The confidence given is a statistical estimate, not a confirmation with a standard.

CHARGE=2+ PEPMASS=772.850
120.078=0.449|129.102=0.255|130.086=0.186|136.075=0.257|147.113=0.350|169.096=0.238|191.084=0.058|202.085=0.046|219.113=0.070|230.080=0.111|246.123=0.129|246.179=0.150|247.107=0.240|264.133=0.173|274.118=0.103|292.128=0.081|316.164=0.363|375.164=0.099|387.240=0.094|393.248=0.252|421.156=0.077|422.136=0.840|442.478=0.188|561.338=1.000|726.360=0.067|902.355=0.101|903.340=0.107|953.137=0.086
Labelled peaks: 120.08 [immonium F] | 129.10 [y(1)-H2O] | 130.09 [y(1)-NH3] | 136.08 [immonium Y] | 147.11 [y(1)] | 169.10 [internal PA] | 219.11 [internal AF] | 246.18 [y(2)] | 264.13 [a(2)] | 274.12 [b(2)-H2O] | 292.13 [b(2)] | 316.16 [internal PAF] | 375.16 [b(3)-CH4SO] | 393.25 [y(3)] | 421.16 [b(3)-H2O] | 422.14 [b(3)-NH3] | 561.34 [y(5)]
Peptide: QYM[Oxidation]AEETDPAFVK
Confidence: 90%
Elemental formula: C68H101N15O24S
Explained intensity: 80%
Bonds covered: 5 of 12
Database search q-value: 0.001

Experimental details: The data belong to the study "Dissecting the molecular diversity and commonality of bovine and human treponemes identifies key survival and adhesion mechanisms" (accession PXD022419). Experimental condition: material: cell pellet. The enzyme used for digestion was trypsin. Spectra from Q Exactive.